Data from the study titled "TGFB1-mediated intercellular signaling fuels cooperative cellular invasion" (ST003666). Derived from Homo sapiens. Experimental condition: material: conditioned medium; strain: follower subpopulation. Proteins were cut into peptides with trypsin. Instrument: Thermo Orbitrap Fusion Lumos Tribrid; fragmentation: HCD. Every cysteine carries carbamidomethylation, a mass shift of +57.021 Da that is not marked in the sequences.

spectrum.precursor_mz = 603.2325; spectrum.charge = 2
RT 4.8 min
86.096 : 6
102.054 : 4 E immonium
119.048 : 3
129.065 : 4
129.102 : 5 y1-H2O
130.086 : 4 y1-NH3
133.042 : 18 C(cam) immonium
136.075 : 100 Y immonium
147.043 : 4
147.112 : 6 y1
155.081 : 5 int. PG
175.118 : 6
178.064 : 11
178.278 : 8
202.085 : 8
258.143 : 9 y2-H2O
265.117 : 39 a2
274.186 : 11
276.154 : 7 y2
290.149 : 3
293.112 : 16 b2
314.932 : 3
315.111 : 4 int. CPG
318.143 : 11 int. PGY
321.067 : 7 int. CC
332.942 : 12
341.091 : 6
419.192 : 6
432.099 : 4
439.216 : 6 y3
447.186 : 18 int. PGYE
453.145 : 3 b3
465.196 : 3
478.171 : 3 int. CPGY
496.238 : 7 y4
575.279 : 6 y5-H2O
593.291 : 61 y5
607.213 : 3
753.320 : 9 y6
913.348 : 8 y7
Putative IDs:
1. YECCPGYEK (very high)
PTMs: only the fixed ones | Molecular formula: C51H72N12O18S2 | Mass error: -2.0 ppm | Bonds covered: 7 of 8 | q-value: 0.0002 | Species: Homo sapiens | Cleavage: one end was not made by the enzyme | Residues the ladder does not order: Y1-E2